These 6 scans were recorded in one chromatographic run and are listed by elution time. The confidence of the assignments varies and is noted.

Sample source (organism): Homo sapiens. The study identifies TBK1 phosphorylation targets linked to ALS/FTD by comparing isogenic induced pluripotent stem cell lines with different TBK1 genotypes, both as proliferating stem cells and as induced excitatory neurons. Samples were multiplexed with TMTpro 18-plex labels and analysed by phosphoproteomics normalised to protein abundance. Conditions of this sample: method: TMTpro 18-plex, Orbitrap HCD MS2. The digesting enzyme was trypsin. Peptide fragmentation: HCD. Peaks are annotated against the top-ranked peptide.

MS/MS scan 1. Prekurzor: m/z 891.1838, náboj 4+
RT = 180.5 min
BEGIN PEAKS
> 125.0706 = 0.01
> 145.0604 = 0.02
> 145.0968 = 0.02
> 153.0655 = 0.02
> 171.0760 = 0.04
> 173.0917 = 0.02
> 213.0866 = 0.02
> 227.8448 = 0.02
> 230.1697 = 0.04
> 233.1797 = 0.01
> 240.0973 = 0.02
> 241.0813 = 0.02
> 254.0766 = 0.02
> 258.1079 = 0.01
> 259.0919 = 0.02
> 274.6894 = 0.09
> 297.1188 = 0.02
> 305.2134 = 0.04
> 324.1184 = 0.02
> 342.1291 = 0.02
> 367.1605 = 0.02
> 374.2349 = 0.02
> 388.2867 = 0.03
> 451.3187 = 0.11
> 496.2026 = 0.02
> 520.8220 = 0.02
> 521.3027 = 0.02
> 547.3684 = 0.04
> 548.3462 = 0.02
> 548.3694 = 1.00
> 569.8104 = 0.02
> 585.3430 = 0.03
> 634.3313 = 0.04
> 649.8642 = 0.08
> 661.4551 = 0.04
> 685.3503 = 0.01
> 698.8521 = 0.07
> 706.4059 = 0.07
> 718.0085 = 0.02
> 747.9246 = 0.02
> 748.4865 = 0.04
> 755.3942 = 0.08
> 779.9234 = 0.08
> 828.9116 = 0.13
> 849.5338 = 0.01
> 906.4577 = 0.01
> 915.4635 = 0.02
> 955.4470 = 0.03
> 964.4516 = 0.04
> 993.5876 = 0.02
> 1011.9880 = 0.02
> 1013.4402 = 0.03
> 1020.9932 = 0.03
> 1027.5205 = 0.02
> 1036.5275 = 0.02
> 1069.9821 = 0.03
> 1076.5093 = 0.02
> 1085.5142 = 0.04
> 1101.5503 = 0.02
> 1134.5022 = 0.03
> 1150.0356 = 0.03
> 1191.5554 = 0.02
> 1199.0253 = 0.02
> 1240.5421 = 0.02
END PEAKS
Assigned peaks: y1 (451.3187), y2 (548.3694), y2++ (274.6894), y3 (661.4551), y4 (748.4865), y5 (849.5338), y7 (993.5876), b4++ (569.8104), b5++ (634.3313), b6++ (698.8521), b7++ (755.3942), b8++ (828.9116), b11++ (1013.4402), b12++ (1069.9821), b13++ (1134.5022), b14++ (1199.0253), b2-H3PO4 (521.3027), b4-H3PO4++ (520.8220), b5-H3PO4++ (585.3430), b6-H3PO4++ (649.8642), b7-H3PO4++ (706.4059), b8-H3PO4++ (779.9234), b11-H3PO4++ (964.4516), b12-H3PO4++ (1020.9932), b13-H3PO4++ (1085.5142), b14-H3PO4++ (1150.0356), b15-H2O++ (1240.5421), internal-GS (145.0604), internal-TA-CO (145.0968), internal-TA (173.0917), internal-EE-H2O (241.0813), internal-EE (259.0919), cleaved tag (305.2134)
Rank 1: [+304.2071]-S[+79.9663]FSK[+304.2071]EELM[+15.9949]S[+79.9663]SDLEETAGSTSIPK[+304.2071]
Posterior probability: 45%
Other contenders: [+304.2071]-S[+79.9663]FSK[+304.2071]EELM[+15.9949]SS[+79.9663]DLEETAGSTSIPK[+304.2071] - 40%; [+304.2071]-SFS[+79.9663]K[+304.2071]EELM[+15.9949]S[+79.9663]SDLEETAGSTSIPK[+304.2071] - 5%; [+304.2071]-SFS[+79.9663]K[+304.2071]EELM[+15.9949]SS[+79.9663]DLEETAGSTSIPK[+304.2071] - 5%

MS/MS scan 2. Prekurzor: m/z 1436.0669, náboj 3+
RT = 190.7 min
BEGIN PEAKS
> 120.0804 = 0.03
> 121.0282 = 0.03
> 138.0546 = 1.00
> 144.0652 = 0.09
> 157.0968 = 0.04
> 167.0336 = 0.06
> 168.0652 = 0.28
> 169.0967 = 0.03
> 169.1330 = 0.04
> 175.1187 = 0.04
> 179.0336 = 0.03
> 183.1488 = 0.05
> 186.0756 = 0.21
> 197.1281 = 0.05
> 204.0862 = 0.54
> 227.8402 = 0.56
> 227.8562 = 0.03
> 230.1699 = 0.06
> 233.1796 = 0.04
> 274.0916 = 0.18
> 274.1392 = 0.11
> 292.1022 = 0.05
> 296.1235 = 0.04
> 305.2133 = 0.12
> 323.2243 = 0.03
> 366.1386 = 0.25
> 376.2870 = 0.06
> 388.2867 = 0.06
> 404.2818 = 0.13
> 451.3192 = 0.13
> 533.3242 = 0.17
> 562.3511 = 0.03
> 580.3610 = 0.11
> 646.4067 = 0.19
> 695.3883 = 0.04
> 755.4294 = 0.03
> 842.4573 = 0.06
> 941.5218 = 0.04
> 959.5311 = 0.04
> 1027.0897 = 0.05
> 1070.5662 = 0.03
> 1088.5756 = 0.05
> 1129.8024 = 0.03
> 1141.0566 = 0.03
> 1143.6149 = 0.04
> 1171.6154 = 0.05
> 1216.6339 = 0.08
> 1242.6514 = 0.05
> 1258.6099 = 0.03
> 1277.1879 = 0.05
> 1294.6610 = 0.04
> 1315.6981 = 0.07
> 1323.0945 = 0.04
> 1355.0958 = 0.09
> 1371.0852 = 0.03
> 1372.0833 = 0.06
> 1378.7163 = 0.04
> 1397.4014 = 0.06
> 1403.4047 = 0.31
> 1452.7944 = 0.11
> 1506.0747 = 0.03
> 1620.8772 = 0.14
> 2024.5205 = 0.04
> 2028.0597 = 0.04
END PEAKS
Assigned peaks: y1 (451.3192), y2 (580.3610), y3 (695.3883), y4 (842.4573), y5 (941.5218), y6 (1070.5662), y7 (1171.6154), y8 (1242.6514), y10 (1452.7944), y12 (1620.8772), y13++ (1027.0897), b1 (404.2818), b2 (533.3242), b3 (646.4067), b6 (959.5311), b7 (1088.5756), b8 (1216.6339), b9 (1315.6981), y2-H2O (562.3511), b19-H3PO4++ (1294.6610), b21-H3PO4++ (1378.7163), a1 (376.2870), parent-H3PO4+++ (1403.4047), imm. F (120.0804), cleaved tag (305.2133)
Rank 1: [+304.2071]-VELPSEEQVSGSQGPS[+79.9663]EEK[+304.2071]PAPLATEVFDEK[+304.2071]
Posterior probability: 35%
Other contenders: [+304.2071]-VELPSEEQVSGS[+79.9663]QGPSEEK[+304.2071]PAPLATEVFDEK[+304.2071] - 35%; [+304.2071]-VELPSEEQVS[+79.9663]GSQGPSEEK[+304.2071]PAPLATEVFDEK[+304.2071] - 30%

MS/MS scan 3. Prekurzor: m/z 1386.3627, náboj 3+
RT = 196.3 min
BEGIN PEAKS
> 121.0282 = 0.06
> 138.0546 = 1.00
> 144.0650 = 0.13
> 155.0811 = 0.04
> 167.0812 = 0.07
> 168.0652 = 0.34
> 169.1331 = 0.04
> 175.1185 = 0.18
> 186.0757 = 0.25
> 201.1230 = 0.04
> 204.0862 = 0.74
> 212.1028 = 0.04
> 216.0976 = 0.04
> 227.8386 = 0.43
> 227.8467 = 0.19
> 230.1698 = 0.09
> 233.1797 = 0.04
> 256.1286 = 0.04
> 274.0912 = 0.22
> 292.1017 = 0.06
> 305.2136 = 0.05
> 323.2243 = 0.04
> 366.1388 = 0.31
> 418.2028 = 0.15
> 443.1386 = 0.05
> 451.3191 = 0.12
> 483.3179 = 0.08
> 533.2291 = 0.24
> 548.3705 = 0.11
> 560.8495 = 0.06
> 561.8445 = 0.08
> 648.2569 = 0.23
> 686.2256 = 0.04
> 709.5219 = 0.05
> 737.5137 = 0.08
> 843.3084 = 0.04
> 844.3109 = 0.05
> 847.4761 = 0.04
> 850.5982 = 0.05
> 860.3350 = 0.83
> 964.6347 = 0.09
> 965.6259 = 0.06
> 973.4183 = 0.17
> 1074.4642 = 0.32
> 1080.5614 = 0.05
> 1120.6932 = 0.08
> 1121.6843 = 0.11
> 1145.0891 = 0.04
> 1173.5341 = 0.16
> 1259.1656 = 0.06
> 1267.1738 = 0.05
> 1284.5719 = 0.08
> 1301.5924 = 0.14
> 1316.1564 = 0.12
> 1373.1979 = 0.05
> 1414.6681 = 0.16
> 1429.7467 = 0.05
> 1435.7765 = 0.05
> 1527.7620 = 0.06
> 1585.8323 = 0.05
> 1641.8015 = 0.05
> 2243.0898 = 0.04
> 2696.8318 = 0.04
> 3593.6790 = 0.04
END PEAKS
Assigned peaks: y1 (175.1185), y3 (418.2028), y4 (533.2291), y5 (648.2569), y7 (860.3350), y8 (973.4183), y9 (1074.4642), y10 (1173.5341), y11 (1301.5924), y12 (1414.6681), y13 (1527.7620), y14 (1641.8015), b1 (737.5137), b2 (850.5982), b3 (964.6347), y7-NH3 (843.3084), y11-NH3 (1284.5719), b5-H3PO4 (1120.6932), b5-H3PO4++ (560.8495), a1 (709.5219), internal-ASG (216.0976), internal-PDDD (443.1386), internal-PDDDNE (686.2256), cleaved tag (305.2136)
Rank 1: [+304.2071]-K[+304.2071]INSS[+79.9663]PNVNTTASGVEDLNIIQVTIPDDDNER
Posterior probability: 80%
Other contenders: [+304.2071]-K[+304.2071]INS[+79.9663]SPNVNTTASGVEDLNIIQVTIPDDDNER - 20%

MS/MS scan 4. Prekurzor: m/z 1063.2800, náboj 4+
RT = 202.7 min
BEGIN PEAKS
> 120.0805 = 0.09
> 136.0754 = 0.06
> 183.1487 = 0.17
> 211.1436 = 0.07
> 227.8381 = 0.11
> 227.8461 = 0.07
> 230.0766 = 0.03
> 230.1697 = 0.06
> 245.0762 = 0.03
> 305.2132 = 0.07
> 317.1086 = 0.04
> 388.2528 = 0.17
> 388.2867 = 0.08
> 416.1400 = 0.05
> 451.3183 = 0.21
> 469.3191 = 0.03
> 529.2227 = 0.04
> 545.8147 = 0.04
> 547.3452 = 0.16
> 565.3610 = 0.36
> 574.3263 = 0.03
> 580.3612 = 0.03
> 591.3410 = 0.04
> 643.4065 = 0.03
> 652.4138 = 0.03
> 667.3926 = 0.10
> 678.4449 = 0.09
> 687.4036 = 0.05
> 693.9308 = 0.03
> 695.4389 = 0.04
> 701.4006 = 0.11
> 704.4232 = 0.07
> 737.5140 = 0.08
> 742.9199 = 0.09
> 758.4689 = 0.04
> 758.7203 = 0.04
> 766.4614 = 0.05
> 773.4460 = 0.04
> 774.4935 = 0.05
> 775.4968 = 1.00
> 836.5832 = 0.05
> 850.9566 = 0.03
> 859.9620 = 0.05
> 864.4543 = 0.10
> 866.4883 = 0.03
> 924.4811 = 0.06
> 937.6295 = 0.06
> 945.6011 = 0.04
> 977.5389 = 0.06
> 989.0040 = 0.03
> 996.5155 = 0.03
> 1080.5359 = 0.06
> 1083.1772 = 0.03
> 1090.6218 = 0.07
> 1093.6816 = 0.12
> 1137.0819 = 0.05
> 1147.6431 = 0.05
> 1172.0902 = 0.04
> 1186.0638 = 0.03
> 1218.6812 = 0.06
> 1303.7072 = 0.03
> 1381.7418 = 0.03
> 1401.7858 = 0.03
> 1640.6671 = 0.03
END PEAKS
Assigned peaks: y1 (451.3183), y2 (565.3610), y3 (678.4449), y4 (775.4968), y4++ (388.2528), y6 (945.6011), y9 (1303.7072), b1 (737.5140), b2 (836.5832), b3 (937.6295), b3++ (469.3191), b7 (1401.7858), b7++ (701.4006), b10++ (859.9620), b11++ (924.4811), b12++ (989.0040), b15++ (1186.0638), y4-NH3 (758.4689), b5-H3PO4 (1093.6816), b5-H3PO4++ (547.3452), b7-H3PO4++ (652.4138), b8-H2O++ (742.9199), b10-H2O++ (850.9566), b14-H3PO4++ (1080.5359), b15-H3PO4++ (1137.0819), internal-PI-CO (183.1487), internal-PI (211.1436), internal-ND (230.0766), internal-DE (245.0762), internal-SND (317.1086), internal-DENG (416.1400), imm. F (120.0805), cleaved tag (305.2132)
Rank 1: [+304.2071]-K[+304.2071]VTSS[+79.9663]PITSEEES[+79.9663]NLSNDFIDENGLPINK[+304.2071]
Posterior probability: 60%
Other contenders: [+304.2071]-K[+304.2071]VTSS[+79.9663]PIT[+79.9663]SEEESNLSNDFIDENGLPINK[+304.2071] - 15%; [+304.2071]-K[+304.2071]VTS[+79.9663]SPITSEEES[+79.9663]NLSNDFIDENGLPINK[+304.2071] - 15%

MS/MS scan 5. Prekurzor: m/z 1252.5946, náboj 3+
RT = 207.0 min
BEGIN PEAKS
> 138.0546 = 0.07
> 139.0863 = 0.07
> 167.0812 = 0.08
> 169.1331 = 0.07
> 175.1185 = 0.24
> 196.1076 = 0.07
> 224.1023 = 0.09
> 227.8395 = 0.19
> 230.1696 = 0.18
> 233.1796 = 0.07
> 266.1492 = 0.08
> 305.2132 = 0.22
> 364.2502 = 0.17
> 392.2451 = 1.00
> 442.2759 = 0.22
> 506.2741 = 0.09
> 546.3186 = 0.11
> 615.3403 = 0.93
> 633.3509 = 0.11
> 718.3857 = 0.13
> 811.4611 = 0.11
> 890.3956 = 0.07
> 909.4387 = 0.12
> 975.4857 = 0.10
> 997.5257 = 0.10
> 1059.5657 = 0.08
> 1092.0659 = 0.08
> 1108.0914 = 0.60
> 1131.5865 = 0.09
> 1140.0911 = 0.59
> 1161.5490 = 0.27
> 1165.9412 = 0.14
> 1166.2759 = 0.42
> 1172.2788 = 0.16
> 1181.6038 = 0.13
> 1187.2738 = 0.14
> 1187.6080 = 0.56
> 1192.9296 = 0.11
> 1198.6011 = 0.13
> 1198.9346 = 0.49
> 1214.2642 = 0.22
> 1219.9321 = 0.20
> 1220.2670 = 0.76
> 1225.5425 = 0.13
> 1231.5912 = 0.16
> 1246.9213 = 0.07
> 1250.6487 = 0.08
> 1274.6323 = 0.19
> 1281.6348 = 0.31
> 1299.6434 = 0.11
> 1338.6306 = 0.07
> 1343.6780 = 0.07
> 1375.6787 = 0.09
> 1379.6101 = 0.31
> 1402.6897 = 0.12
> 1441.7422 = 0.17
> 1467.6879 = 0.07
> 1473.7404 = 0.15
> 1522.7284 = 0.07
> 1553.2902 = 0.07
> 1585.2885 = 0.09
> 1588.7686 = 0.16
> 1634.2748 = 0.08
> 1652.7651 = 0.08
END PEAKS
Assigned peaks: y1 (175.1185), y4 (506.2741), y10 (1225.5425), y11 (1338.6306), y13 (1652.7651), y16++ (1140.0911), b1 (392.2451), b3 (546.3186), b6 (909.4387), y4-CH4SO (442.2759), y6-CH4SO (718.3857), y8-CH4SO (975.4857), y10-CH4SO (1161.5490), y11-CH4SO (1274.6323), y12-CH4SO (1402.6897), y13-CH4SO (1588.7686), y16-CH4SO++ (1108.0914), y16-NH3++ (1131.5865), b4-H3PO4 (615.3403), b6-H3PO4 (811.4611), b8-H3PO4 (997.5257), b12-H3PO4 (1379.6101), a1 (364.2502), parent-H3PO4+++ (1219.9321), parent-NH3+++ (1246.9213), cleaved tag (305.2132), parent-H3PO4+++ isotope (1220.2670)
Rank 1: [+304.2071]-SPGS[+79.9663]PVGEGTGS[+79.9663]PPK[+304.2071]WQIGEQEFEALM[+15.9949]R
Posterior probability: 80%
Other contenders: [+304.2071]-SPGS[+79.9663]PVGEGT[+79.9663]GSPPK[+304.2071]WQIGEQEFEALM[+15.9949]R - 10%

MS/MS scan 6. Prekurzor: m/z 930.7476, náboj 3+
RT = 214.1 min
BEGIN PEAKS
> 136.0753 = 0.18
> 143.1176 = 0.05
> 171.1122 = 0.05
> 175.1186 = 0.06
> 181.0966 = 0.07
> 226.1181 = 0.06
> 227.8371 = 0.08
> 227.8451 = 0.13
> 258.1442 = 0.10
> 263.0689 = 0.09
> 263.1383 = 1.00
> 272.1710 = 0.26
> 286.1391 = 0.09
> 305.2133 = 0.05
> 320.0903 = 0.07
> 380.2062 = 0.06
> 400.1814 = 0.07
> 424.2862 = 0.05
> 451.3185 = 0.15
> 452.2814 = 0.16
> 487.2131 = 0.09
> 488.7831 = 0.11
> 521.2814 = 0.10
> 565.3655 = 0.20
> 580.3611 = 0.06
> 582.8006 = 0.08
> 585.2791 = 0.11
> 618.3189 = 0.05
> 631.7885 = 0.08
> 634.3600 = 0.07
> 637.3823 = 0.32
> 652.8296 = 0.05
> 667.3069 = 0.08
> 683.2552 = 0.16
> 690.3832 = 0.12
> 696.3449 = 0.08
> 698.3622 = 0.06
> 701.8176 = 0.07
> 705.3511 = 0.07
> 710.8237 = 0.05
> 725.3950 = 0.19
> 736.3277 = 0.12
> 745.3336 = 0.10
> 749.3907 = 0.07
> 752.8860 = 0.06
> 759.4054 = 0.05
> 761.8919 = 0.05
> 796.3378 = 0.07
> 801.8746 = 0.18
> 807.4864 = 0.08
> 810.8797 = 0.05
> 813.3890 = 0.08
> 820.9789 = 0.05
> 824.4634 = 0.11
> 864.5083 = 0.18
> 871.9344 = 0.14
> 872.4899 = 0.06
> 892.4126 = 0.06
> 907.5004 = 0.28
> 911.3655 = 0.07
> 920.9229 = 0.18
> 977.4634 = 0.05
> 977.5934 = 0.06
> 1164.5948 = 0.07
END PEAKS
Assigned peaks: y1 (175.1186), y2 (272.1710), y5 (683.2552), y6 (796.3378), y7 (911.3655), b1 (452.2814), b2 (565.3655), b3 (725.3950), b4 (824.4634), y5-H3PO4 (585.2791), y6-H3PO4 (698.3622), y7-H3PO4 (813.3890), y13-H3PO4++ (745.3336), b5-H3PO4 (907.5004), a1 (424.2862), cleaved tag (305.2133)
Rank 1: [+304.2071]-FIC[+57.0215]VT[+79.9663]PTTC[+57.0215]SNTIDLPM[+15.9949]S[+79.9663]PR
Posterior probability: 65%
Other contenders: [+304.2071]-FIC[+57.0215]VTPTTC[+57.0215]S[+79.9663]NTIDLPM[+15.9949]S[+79.9663]PR - 15%; [+304.2071]-FIC[+57.0215]VTPTTC[+57.0215]SNT[+79.9663]IDLPM[+15.9949]S[+79.9663]PR - 5%; [+304.2071]-FIC[+57.0215]VTPT[+79.9663]TC[+57.0215]SNTIDLPM[+15.9949]S[+79.9663]PR - 5%